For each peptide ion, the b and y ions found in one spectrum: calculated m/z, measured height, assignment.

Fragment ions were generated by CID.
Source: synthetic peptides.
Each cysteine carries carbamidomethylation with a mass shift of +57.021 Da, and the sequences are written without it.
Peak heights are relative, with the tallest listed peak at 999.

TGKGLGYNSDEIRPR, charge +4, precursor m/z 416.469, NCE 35
(143.429, 17) "y3(3+)"
(144.089, 1) "b3(2+)"
(159.076, 13) "b2"
(175.119, 9) "y1"
(181.124, 2) "y4(3+)"
(224.138, 1) "y5(3+)"
(229.142, 11) "b5(2+)"
(257.653, 16) "b6(2+)"
(262.480, 4) "y6(3+)"
(271.182, 197) "y4(2+)"
(272.172, 19) "y2"
(287.171, 26) "b3"
(291.491, 7) "y7(3+)"
(329.505, 74) "y8(3+)"
(335.703, 101) "y5(2+)"
(339.184, 70) "b7(2+)"
(344.193, 10) "b4"
(383.860, 105) "y9(3+)"
(393.217, 97) "y6(2+)"
(396.206, 110) "b8(2+)"
(402.867, 53) "y10(3+)"
(428.273, 14) "y3"
(436.733, 464) "y7(2+)"
(439.722, 15) "b9(2+)"
(440.562, 5) "y11(3+)"
(457.277, 70) "b5"
(459.569, 9) "y12(3+)"
(464.569, 5) "b13(3+)"
(493.754, 999) "y8(2+)"
(496.920, 57) "b14(3+)"
(497.235, 41) "b10(2+)"
(502.267, 70) "y13(3+)"
(514.298, 126) "b6"
(521.274, 272) "y14(3+)"
(541.357, 8) "y4"
(561.757, 23) "b11(2+)"
(575.286, 91) "y9(2+)"
(603.797, 51) "y10(2+)"
(618.299, 10) "b12(2+)"
(660.339, 5) "y11(2+)"
(670.399, 2) "y5"
(677.362, 76) "b7"
(688.849, 12) "y12(2+)"
(791.405, 7) "b8"
(872.458, 1) "y7"

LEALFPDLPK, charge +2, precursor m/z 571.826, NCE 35
(243.134, 390) "b2"
(244.166, 212) "y2"
(285.168, 6) "y5(2+)"
(314.171, 390) "b3"
(357.250, 155) "y3"
(358.703, 73) "y6(2+)"
(415.245, 17) "y7(2+)"
(427.255, 270) "b4"
(450.763, 39) "y8(2+)"
(472.277, 19) "y4"
(515.284, 24) "y9(2+)"
(569.329, 1) "y5"
(574.324, 6) "b5"
(671.376, 8) "b6"
(716.398, 941) "y6"
(786.403, 122) "b7"
(829.482, 283) "y7"
(899.487, 146) "b8"
(900.519, 999) "y8"
(996.540, 6) "b9"
(1029.562, 27) "y9"

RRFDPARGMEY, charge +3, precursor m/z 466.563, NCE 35
(157.108, 9) "b2(2+)"
(182.081, 7) "y1"
(230.643, 9) "b3(2+)"
(288.156, 999) "b4(2+)"
(311.124, 1) "y2"
(313.210, 6) "b2"
(328.147, 5) "y5(2+)"
(336.682, 1) "b5(2+)"
(363.666, 2) "y6(2+)"
(372.201, 1) "b6(2+)"
(412.192, 40) "y7(2+)"
(442.164, 1) "y3"
(450.252, 4) "b7(2+)"
(460.278, 22) "b3"
(469.705, 1) "y8(2+)"
(499.186, 2) "y4"
(543.240, 1) "y9(2+)"
(544.283, 1) "b9(2+)"
(575.305, 2) "b4"
(608.804, 7) "b10(2+)"
(621.290, 1) "y10(2+)"
(655.287, 2) "y5"
(672.358, 1) "b5"
(726.324, 1) "y6"
(823.377, 287) "y7"
(938.404, 1) "y8"
(1085.472, 1) "y9"

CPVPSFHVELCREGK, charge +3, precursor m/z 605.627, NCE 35
(204.134, 13) "y2"
(245.143, 3) "y4(2+)"
(258.091, 20) "b2"
(325.158, 6) "y5(2+)"
(333.177, 5) "y3"
(357.159, 186) "b3"
(381.700, 10) "y6(2+)"
(413.189, 35) "b7(2+)"
(446.221, 8) "y7(2+)"
(454.212, 25) "b4"
(462.723, 24) "b8(2+)"
(489.278, 16) "y4"
(495.755, 42) "y8(2+)"
(527.245, 28) "b9(2+)"
(541.244, 32) "b5"
(564.285, 25) "y9(2+)"
(583.787, 47) "b10(2+)"
(637.819, 16) "y10(2+)"
(649.309, 34) "y5"
(681.335, 42) "y11(2+)"
(688.312, 9) "b6"
(729.862, 999) "y12(2+)"
(741.853, 8) "b12(2+)"
(762.393, 39) "y6"
(779.396, 251) "y13(2+)"
(806.374, 48) "b13(2+)"
(825.371, 23) "b7"
(827.922, 114) "y14(2+)"
(834.885, 6) "b14(2+)"
(891.435, 52) "y7"
(924.440, 1) "b8"
(990.504, 18) "y8"
(1053.482, 4) "b9"
(1127.563, 4) "y9"
(1166.566, 1) "b10"

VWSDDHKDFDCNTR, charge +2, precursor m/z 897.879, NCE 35
(276.167, 15) "y2"
(286.155, 62) "b2"
(373.187, 28) "b3"
(390.210, 39) "y3"
(434.701, 1) "b7(2+)"
(464.185, 3) "y7(2+)"
(488.214, 40) "b4"
(528.232, 69) "y8(2+)"
(550.240, 999) "y4"
(596.762, 426) "y9(2+)"
(603.241, 162) "b5"
(623.262, 20) "b10(2+)"
(654.275, 200) "y10(2+)"
(665.267, 200) "y5"
(703.278, 32) "b11(2+)"
(740.300, 254) "b6"
(755.305, 441) "y12(2+)"
(760.299, 15) "b12(2+)"
(810.823, 20) "b13(2+)"
(812.336, 713) "y6"
(848.344, 238) "y13(2+)"
(868.395, 418) "b7"
(927.362, 897) "y7"
(983.422, 190) "b8"
(1055.458, 472) "y8"
(1130.490, 95) "b9"
(1192.516, 852) "y9"
(1245.517, 579) "b10"
(1307.543, 128) "y10"
(1405.548, 45) "b11"
(1422.570, 27) "y11"
(1509.602, 96) "y12"
(1519.591, 29) "b12"
(1620.638, 32) "b13"

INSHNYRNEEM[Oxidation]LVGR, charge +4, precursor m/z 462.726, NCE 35
(166.108, 22) "y3(2+)"
(175.119, 25) "y1"
(222.650, 31) "y4(2+)"
(226.616, 14) "b4(2+)"
(228.134, 51) "b2"
(232.140, 303) "y2"
(296.168, 137) "y5(2+)"
(315.166, 8) "b3"
(331.209, 683) "y3"
(360.689, 24) "y6(2+)"
(365.169, 14) "b6(2+)"
(376.844, 28) "b9(3+)"
(419.858, 233) "b10(3+)"
(425.210, 45) "y7(2+)"
(428.212, 15) "y10(3+)"
(444.293, 601) "y4"
(452.225, 48) "b4"
(468.870, 183) "b11(3+)"
(482.232, 9) "y8(2+)"
(500.241, 65) "b8(2+)"
(506.565, 116) "b12(3+)"
(511.912, 13) "y12(3+)"
(539.588, 47) "b13(3+)"
(540.923, 750) "y13(3+)"
(558.595, 46) "b14(3+)"
(560.282, 27) "y9(2+)"
(564.763, 139) "b9(2+)"
(566.268, 32) "b5"
(578.937, 930) "y14(3+)"
(591.328, 91) "y5"
(629.284, 569) "b10(2+)"
(641.814, 34) "y10(2+)"
(698.836, 19) "y11(2+)"
(702.802, 999) "b11(2+)"
(720.371, 8) "y6"
(729.331, 3) "b6"
(759.344, 479) "b12(2+)"
(767.365, 8) "y12(2+)"
(808.878, 2) "b13(2+)"
(810.881, 7) "y13(2+)"
(849.413, 1) "y7"
(885.433, 3) "b7"
(1128.518, 1) "b9"

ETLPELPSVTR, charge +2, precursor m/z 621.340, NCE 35
(175.119, 1) "y1"
(231.098, 13) "b2"
(276.167, 25) "y2"
(280.164, 16) "y5(2+)"
(344.182, 61) "b3"
(375.235, 8) "y3"
(401.227, 3) "y7(2+)"
(441.234, 11) "b4"
(449.753, 999) "y8(2+)"
(462.267, 13) "y4"
(506.295, 229) "y9(2+)"
(556.819, 9) "y10(2+)"
(559.320, 658) "y5"
(570.277, 13) "b5"
(672.404, 121) "y6"
(683.361, 93) "b6"
(780.414, 9) "b7"
(801.446, 27) "y7"
(867.446, 3) "b8"
(898.499, 705) "y8"
(966.514, 9) "b9"
(1011.583, 29) "y9"
(1067.562, 6) "b10"
(1112.631, 2) "y10"

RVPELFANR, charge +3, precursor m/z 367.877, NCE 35
(145.085, 5) "y2(2+)"
(175.119, 93) "y1"
(177.118, 10) "b3(2+)"
(180.603, 27) "y3(2+)"
(241.640, 64) "b4(2+)"
(254.137, 999) "y4(2+)"
(256.177, 28) "b2"
(289.162, 178) "y2"
(298.182, 391) "b5(2+)"
(310.679, 204) "y5(2+)"
(353.230, 321) "b3"
(360.199, 859) "y3"
(375.201, 22) "y6(2+)"
(407.235, 254) "b7(2+)"
(464.256, 35) "b8(2+)"
(473.261, 19) "y8(2+)"
(482.272, 651) "b4"
(507.267, 788) "y4"
(595.356, 832) "b5"
(620.352, 43) "y5"
(742.425, 26) "b6"
(749.394, 1) "y6"

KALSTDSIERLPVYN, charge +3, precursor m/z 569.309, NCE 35
(200.139, 1) "b2"
(251.155, 2) "b5(2+)"
(296.124, 198) "y2"
(313.223, 2) "b3"
(352.185, 2) "b7(2+)"
(381.219, 3) "y6(2+)"
(395.193, 21) "y3"
(400.255, 16) "b4"
(408.727, 7) "b8(2+)"
(445.740, 13) "y7(2+)"
(473.248, 11) "b9(2+)"
(492.245, 202) "y4"
(501.303, 5) "b5"
(502.282, 13) "y8(2+)"
(545.798, 17) "y9(2+)"
(551.299, 122) "b10(2+)"
(603.312, 2) "y10(2+)"
(605.329, 32) "y5"
(607.841, 326) "b11(2+)"
(616.330, 10) "b6"
(653.836, 3) "y11(2+)"
(656.367, 68) "b12(2+)"
(697.352, 19) "y12(2+)"
(703.362, 23) "b7"
(705.901, 712) "b13(2+)"
(753.894, 5) "y13(2+)"
(761.430, 15) "y6"
(787.433, 999) "b14(2+)"
(816.446, 11) "b8"
(890.473, 35) "y7"
(945.489, 1) "b9"
(1003.557, 1) "y8"
(1090.589, 1) "y9"
(1214.674, 1) "b11"
(1393.696, 1) "y12"

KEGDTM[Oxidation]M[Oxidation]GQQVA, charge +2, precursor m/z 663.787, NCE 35
(430.193, 27) "b4"
(502.262, 31) "y5"
(505.700, 50) "b9(2+)"
(531.241, 111) "b5"
(569.729, 392) "b10(2+)"
(619.263, 999) "b11(2+)"
(649.297, 78) "y6"
(678.276, 77) "b6"
(796.333, 22) "y7"
(825.312, 82) "b7"
(882.333, 33) "b8"
(1010.392, 121) "b9"
(1069.429, 10) "y10"
(1138.450, 56) "b10"
(1198.471, 13) "y11"

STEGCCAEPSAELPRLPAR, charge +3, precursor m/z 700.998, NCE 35
(306.701, 3) "y5(2+)"
(318.130, 8) "b3"
(343.209, 6) "y3"
(355.227, 21) "y6(2+)"
(375.151, 8) "b4"
(411.769, 74) "y7(2+)"
(456.293, 9) "y4"
(476.290, 20) "y8(2+)"
(511.809, 36) "y9(2+)"
(535.182, 24) "b5"
(555.325, 29) "y10(2+)"
(603.851, 999) "y11(2+)"
(612.394, 9) "y5"
(668.373, 367) "y12(2+)"
(695.212, 121) "b6"
(709.447, 7) "y6"
(766.249, 30) "b7"
(783.906, 442) "y14(2+)"
(822.531, 17) "y7"
(823.351, 7) "b15(2+)"
(863.922, 181) "y15(2+)"
(879.893, 52) "b16(2+)"
(895.292, 83) "b8"
(928.419, 32) "b17(2+)"
(951.573, 8) "y8"
(956.954, 192) "y17(2+)"
(963.938, 17) "b18(2+)"
(1007.478, 4) "y18(2+)"
(1022.611, 3) "y9"
(1079.377, 4) "b10"
(1109.643, 5) "y10"
(1150.414, 4) "b11"
(1206.695, 8) "y11"
(1279.457, 6) "b12"
(1392.541, 7) "b13"

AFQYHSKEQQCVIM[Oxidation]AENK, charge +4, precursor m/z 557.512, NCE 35
(219.113, 32) "b2"
(231.121, 6) "y4(2+)"
(261.156, 33) "y2"
(288.145, 5) "b7(3+)"
(304.639, 48) "y5(2+)"
(324.150, 4) "b5(2+)"
(331.159, 13) "b8(3+)"
(347.171, 11) "b3"
(361.181, 99) "y6(2+)"
(390.198, 27) "y3"
(416.532, 3) "b10(3+)"
(461.235, 243) "y4"
(469.875, 251) "b11(3+)"
(490.731, 18) "y8(2+)"
(496.235, 16) "b8(2+)"
(498.574, 22) "y12(3+)"
(502.898, 327) "b12(3+)"
(510.235, 16) "b4"
(527.585, 23) "y13(3+)"
(540.593, 240) "b13(3+)"
(573.271, 19) "y14(3+)"
(589.604, 224) "b14(3+)"
(608.271, 697) "y5"
(613.284, 22) "b15(3+)"
(618.789, 10) "y10(2+)"
(624.294, 32) "b10(2+)"
(627.626, 68) "y15(3+)"
(647.294, 15) "b5"
(656.298, 31) "b16(3+)"
(670.312, 68) "y16(3+)"
(683.310, 14) "y11(2+)"
(694.312, 24) "b17(3+)"
(704.309, 336) "b11(2+)"
(719.335, 70) "y17(3+)"
(721.355, 262) "y6"
(734.326, 11) "b6"
(747.358, 6) "y12(2+)"
(753.843, 999) "b12(2+)"
(790.874, 7) "y13(2+)"
(810.385, 238) "b13(2+)"
(820.423, 25) "y7"
(859.403, 9) "y14(2+)"
(862.421, 4) "b7"
(883.903, 58) "b14(2+)"
(919.422, 15) "b15(2+)"
(980.454, 2) "y8"
(983.943, 4) "b16(2+)"
(991.463, 2) "b8"
(1004.964, 1) "y16(2+)"
(1078.499, 1) "y17(2+)"
(1119.522, 2) "b9"
(1247.580, 1) "b10"
(1365.614, 1) "y11"

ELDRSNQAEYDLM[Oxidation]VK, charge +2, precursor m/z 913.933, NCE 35
(358.161, 29) "b3"
(393.217, 97) "y3"
(422.201, 15) "b7(2+)"
(457.220, 48) "y7(2+)"
(457.720, 48) "b8(2+)"
(506.301, 557) "y4"
(514.262, 83) "b4"
(522.241, 30) "b9(2+)"
(556.768, 13) "y9(2+)"
(601.294, 50) "b5"
(621.328, 146) "y5"
(657.306, 23) "y11(2+)"
(661.286, 198) "b11(2+)"
(715.337, 96) "b6"
(717.828, 43) "b12(2+)"
(784.391, 230) "y6"
(791.346, 133) "b13(2+)"
(843.396, 171) "b7"
(849.412, 295) "y14(2+)"
(984.471, 90) "y8"
(1043.475, 435) "b9"
(1112.529, 31) "y9"
(1206.539, 204) "b10"
(1226.572, 428) "y10"
(1313.604, 70) "y11"
(1321.566, 999) "b11"
(1434.650, 216) "b12"
(1581.685, 100) "b13"
(1584.732, 6) "y13"
(1680.753, 108) "b14"